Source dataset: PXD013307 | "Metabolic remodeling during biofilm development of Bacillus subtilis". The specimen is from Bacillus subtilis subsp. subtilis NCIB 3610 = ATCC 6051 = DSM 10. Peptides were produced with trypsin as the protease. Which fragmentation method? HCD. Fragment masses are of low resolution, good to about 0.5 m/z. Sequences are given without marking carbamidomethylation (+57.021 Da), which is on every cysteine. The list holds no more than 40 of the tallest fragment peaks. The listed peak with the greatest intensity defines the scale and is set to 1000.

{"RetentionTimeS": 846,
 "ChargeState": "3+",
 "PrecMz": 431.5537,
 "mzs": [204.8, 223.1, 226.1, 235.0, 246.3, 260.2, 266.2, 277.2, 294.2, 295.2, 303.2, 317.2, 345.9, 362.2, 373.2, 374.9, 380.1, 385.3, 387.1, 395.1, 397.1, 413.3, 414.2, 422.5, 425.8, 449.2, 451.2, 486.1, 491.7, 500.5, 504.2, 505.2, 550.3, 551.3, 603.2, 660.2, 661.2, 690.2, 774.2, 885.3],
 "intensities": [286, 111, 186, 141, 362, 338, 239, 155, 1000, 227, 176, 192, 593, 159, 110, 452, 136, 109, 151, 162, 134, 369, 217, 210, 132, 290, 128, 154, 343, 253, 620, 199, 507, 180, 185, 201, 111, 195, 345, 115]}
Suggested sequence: RHPQNGVEAER [confident, 99%]
Modified residues: none
Formula: C52H85N21O18
Precursor mass error: +0.9 ppm
Cleavages seen: 5 of 10
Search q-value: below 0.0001
Source protein: Putative formate dehydrogenase YrhE (yrhE, Q795Y4)
Residues whose order the peaks leave open: R1-H2, P3-Q4, E8-R11
Peak annotations: b4++ at 260.2 | a2+ at 266.2 | b5++ at 317.2 | b6++ at 345.9 | b7++ at 395.1 | prec-H2O+++ at 425.8 | y4-H2O+ or b9-H2O++ at 486.1 | y9++ at 500.5 | y4+ at 504.2 | y4+ 13C at 505.2 | y5+ at 603.2 | y6+ at 660.2 | y6+ 13C at 661.2 | b6+ at 690.2 | y7+ at 774.2 | y8-NH3+ at 885.3